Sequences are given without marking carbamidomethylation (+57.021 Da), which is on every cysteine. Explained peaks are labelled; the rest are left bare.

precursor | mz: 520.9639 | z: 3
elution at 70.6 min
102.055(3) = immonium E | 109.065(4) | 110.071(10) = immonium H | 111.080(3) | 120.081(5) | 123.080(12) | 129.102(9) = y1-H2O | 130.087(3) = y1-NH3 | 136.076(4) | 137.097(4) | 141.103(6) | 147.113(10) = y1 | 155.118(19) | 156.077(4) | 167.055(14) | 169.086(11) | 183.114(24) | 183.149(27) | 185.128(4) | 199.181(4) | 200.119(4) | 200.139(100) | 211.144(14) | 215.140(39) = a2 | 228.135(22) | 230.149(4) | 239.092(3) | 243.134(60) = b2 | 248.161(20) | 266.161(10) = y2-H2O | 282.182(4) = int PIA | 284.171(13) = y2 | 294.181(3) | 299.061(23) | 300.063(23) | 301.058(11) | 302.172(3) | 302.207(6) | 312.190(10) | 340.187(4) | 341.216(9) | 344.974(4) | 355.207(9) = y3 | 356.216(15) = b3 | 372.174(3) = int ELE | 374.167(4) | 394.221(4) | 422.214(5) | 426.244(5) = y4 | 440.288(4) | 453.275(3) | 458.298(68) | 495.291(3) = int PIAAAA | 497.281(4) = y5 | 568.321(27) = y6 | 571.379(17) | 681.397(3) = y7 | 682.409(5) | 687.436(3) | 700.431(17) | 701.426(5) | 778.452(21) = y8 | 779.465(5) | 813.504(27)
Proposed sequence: IELEIANPIAAAAHK [high]
Modified residues: none
Error: +1.7 ppm
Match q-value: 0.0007
Species: Phaeodactylum tricornutum
Order not shown by the fragments: I1-E2, E4-N7
Another precursor seems to contribute: NLIELPITK [z=2] - b2 228.135, y2 248.161, b3 341.216, y4 458.298, y5 571.379, y7 813.504

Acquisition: The sample was sourced from Phaeodactylum tricornutum. Experimental condition: strain: Pt1 CCMP2561; material: cells; time: 7 days. Protein cleavage by trypsin. MS/MS on Q Exactive HF, fragmentation by HCD.